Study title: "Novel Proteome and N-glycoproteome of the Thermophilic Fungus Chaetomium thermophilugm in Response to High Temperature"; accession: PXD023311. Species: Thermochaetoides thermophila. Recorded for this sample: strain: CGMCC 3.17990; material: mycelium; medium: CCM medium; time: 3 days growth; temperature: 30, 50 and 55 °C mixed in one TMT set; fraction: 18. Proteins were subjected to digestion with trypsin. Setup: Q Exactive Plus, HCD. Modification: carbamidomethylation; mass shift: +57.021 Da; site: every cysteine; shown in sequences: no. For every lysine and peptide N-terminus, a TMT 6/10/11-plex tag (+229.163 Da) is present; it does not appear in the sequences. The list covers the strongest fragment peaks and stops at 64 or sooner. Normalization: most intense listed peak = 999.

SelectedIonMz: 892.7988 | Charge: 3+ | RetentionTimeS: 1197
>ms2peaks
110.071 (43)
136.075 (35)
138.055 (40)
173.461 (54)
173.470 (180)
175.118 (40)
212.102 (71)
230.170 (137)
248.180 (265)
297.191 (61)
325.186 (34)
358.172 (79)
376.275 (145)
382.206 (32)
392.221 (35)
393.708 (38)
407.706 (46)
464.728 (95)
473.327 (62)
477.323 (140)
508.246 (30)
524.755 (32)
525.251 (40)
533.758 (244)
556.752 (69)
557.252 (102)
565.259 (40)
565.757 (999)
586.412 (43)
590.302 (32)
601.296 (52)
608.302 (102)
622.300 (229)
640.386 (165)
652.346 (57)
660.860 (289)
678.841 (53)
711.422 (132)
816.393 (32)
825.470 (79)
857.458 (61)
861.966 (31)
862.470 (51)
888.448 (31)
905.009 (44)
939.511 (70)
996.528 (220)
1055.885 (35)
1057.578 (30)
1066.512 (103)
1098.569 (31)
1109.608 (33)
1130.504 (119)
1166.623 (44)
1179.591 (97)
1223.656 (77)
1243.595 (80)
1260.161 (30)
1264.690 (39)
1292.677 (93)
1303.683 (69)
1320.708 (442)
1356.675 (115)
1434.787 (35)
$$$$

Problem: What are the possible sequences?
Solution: {"M[+15.9949]SHGGVNSDILPGGIGNNAYTK": "secure, 99%"}

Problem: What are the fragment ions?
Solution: imm(H) (110.071), imm(Y) (136.075), int PGG (212.102), intact tag (230.170), int LPGG (325.186), b_5^2 (358.172), y_1 (376.275), int PGGIG (382.206), b_6^2 (407.706), b_7^2 (464.728), y_2 (477.323), b_8^2 (508.246), b_9-18^2 (556.752), b_9^2 (565.757), b_3 (601.296), b_10^2 (622.300), y_3 (640.386), y_11-17^2 (652.346), y_11^2 (660.860), b_11^2 (678.841), y_4 (711.422), y_5 (825.470), y_6 (939.511), y_7 (996.528), b_9-64 (1066.512), y_20-17^2 (1098.569), y_8 (1109.608), b_9 (1130.504), b_10-64 (1179.591), y_10 (1223.656), b_10 (1243.595), b_11-64 (1292.677), y_11-17 (1303.683), y_11 (1320.708), b_11 (1356.675)

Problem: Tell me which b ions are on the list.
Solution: b3, b5, b6, b7, b8, b9, b10 and b11.

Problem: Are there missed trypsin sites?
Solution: It has none.

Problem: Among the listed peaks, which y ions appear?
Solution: y1, y2, y3, y4, y5, y6, y7, y8, y10 and y11.